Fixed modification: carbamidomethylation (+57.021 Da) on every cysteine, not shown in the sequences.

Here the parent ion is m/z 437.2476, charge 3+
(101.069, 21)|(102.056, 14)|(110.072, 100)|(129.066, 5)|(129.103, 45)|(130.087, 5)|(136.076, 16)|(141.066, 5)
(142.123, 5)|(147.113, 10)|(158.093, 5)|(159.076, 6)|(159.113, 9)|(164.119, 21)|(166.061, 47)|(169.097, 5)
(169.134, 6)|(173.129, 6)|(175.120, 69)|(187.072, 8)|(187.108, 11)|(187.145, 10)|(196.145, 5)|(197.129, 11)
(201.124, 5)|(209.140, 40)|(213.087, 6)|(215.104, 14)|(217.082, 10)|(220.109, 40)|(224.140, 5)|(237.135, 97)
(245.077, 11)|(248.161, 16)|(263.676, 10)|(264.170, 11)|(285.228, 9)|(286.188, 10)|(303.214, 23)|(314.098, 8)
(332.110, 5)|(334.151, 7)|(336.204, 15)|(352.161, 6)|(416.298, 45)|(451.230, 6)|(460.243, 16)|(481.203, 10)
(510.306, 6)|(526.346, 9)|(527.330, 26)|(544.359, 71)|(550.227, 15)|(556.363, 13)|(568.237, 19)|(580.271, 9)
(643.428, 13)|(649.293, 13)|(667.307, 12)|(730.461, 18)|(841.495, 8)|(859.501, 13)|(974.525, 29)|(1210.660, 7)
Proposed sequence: VHVDESVQLKR
Probability: 99%
Chemical formula: C56H96N18O18 | Theoretical neutral mass: 1308.7150 Da | Precursor mass error: +4.6 ppm | Intensity explained: 65% | Backbone bonds with an ion: 10 of 10 | Neutral mass: 1308.721 Da | Residues the ladder does not order: none
Peak identities:
  102.06 immonium E
  110.07 immonium H
  158.09 y1-NH3
  159.11 internal SV-CO
  169.10 internal SV-H2O
  175.12 y1
  187.11 internal SV
  209.14 a2
  215.10 internal VD
  217.08 internal ES
  237.14 b2
  245.08 internal DE
  264.17 y4-NH3++
  286.19 y2-NH3
  303.21 y2
  314.10 internal DES-H2O
  332.11 internal DES
  336.20 b3
  352.16 internal HVD
  416.30 y3
  451.23 b4
  481.20 internal HVDE
  526.35 y4-H2O
  527.33 y4-NH3
  544.36 y4
  580.27 b5
  643.43 y5
  649.29 b6-H2O
  667.31 b6
  730.46 y6
  841.50 y7-H2O
  859.50 y7
  974.53 y8
  1210.66 y10

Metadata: The sample: material: cell pellet. The enzyme used for digestion was trypsin. The instrument used was Q Exactive.